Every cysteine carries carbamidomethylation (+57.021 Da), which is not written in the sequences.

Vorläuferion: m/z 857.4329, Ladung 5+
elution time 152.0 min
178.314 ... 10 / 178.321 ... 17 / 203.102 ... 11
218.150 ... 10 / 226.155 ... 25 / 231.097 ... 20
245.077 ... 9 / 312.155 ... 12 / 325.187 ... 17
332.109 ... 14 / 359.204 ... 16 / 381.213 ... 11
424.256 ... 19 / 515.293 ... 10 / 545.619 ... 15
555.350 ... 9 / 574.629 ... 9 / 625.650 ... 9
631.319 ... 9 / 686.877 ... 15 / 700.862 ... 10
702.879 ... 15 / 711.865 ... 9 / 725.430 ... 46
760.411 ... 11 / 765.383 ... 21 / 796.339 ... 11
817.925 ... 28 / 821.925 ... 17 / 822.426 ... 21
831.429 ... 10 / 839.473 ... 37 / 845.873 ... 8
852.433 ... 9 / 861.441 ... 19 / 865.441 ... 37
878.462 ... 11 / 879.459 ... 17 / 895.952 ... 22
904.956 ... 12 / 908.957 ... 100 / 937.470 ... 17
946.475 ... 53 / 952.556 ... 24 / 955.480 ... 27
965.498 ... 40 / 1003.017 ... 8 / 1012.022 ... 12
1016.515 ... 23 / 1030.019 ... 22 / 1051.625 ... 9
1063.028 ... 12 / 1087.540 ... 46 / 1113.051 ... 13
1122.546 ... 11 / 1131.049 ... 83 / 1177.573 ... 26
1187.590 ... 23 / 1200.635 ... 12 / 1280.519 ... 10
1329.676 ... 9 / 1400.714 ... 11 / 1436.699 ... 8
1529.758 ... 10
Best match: TEPKPEPVKPAPTFDSSTLSDEISSLEAELAHEQQLYAK (confidence 99%)
PTMs: none
Molecular formula: C189H296N46O67
Explained intensity: 69%
Bonds covered: 22 of 38
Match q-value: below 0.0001
Order taken from the database: T1-E2, P3-V8, K9-T13, S20-D21, L30-A31, E33-L36, A38-K39
Matched peaks: 203.102 (a2); 218.150 (y2); 226.155 (int(PK)); 231.097 (b2); 245.077 (int(DE)); 332.109 (int(SDE)); 381.213 (y3); 545.619 (b15 3+); 574.629 (b16 3+); 686.877 (b13 2+); 700.862 (y12 2+); 760.411 (b14 2+); 765.383 (y13 2+); 817.925 (b15 2+); 821.925 (y14 2+); 822.426 (y14 2+ isotope); 852.433 (b16-H2O 2+); 861.441 (b16 2+); 865.441 (y15 2+); 878.462 (b8); 879.459 (y7); 895.952 (b17-H2O 2+); 904.956 (b17 2+); 908.957 (y16 2+); 946.475 (b18-H2O 2+); 955.480 (b18 2+); 965.498 (y17 2+); 1003.017 (b19-H2O 2+); 1012.022 (b19 2+); 1016.515 (y8); 1030.019 (y18 2+); 1113.051 (b21 2+); 1122.546 (y20-NH3 2+); 1131.049 (y20 2+); 1177.573 (b22 2+); 1187.590 (y21 2+); 1200.635 (y10); 1329.676 (y11); 1400.714 (y12); 1529.758 (y13)

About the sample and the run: The proteins underwent trypsin digestion. The experiment used HCD for fragmentation.